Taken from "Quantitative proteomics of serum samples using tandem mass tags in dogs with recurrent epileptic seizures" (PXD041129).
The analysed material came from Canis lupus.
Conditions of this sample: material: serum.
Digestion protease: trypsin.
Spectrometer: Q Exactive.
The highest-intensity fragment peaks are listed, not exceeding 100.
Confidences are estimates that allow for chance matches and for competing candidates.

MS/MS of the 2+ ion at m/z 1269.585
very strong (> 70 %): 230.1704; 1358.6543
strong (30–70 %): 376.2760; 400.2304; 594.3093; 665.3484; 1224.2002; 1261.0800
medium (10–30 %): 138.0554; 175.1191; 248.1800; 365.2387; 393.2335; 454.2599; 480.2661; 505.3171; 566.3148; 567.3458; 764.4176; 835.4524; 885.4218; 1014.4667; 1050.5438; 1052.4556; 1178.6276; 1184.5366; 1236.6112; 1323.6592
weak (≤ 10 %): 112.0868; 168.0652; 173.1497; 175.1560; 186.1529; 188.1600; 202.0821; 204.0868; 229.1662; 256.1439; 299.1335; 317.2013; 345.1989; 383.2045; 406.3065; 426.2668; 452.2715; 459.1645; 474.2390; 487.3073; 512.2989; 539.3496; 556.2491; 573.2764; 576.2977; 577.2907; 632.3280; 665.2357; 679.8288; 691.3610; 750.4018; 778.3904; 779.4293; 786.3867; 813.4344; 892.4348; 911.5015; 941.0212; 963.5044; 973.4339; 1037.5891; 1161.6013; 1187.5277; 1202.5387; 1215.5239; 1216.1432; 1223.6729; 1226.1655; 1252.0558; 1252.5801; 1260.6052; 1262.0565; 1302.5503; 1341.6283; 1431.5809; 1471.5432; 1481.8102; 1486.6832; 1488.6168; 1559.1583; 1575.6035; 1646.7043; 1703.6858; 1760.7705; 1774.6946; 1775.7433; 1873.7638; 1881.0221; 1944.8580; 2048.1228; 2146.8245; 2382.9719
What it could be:
1) (tmt)-YSNPSNC(cam)YSGESQAVC(cam)EK(tmt) | 99%
Mods: a TMT 6/10/11-plex tag on the N-terminus, carbamidomethylation on C7, carbamidomethylation on C16 and a TMT 6/10/11-plex tag on K18; Intensity explained: 50%; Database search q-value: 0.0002; From protein: Alpha-2-macroglobulin (A2M, A0A8C0PDB0); Protein's organism: Canis lupus
Labelled peaks:
| m/z | ion |
|---|---|
| 202.0821 | int. SN |
| 230.1704 | tag ion |
| 299.1335 | int. SNP |
| 365.2387 | a1 |
| 376.2760 | y1 |
| 393.2335 | b1 |
| 452.2715 | a2 |
| 459.1645 | int. PSNC(cam) |
| 480.2661 | b2 |
| 487.3073 | y2-H2O |
| 505.3171 | y2 |
| 566.3148 | a3 |
| 576.2977 | b3-H2O |
| 577.2907 | b3-NH3 |
| 594.3093 | b3 |
| 665.3484 | y3 |
| 691.3610 | b4 |
| 750.4018 | a5 |
| 764.4176 | y4 |
| 778.3904 | b5 |
| 835.4524 | y5 |
| 892.4348 | b6 |
| 963.5044 | y6 |
| 1050.5438 | y7 |
| 1052.4556 | b7 |
| 1187.5277 | a8 |
| 1215.5239 | b8 |
| 1236.6112 | y9 |
| 1261.0800 | p-NH3++ |
| 1302.5503 | b9 |
| 1323.6592 | y10 |
| 1486.6832 | y11 |
| 1488.6168 | b11 |
| 1646.7043 | y12 |
| 1703.6858 | b13 |
| 1760.7705 | y13 |
| 1944.8580 | y15 |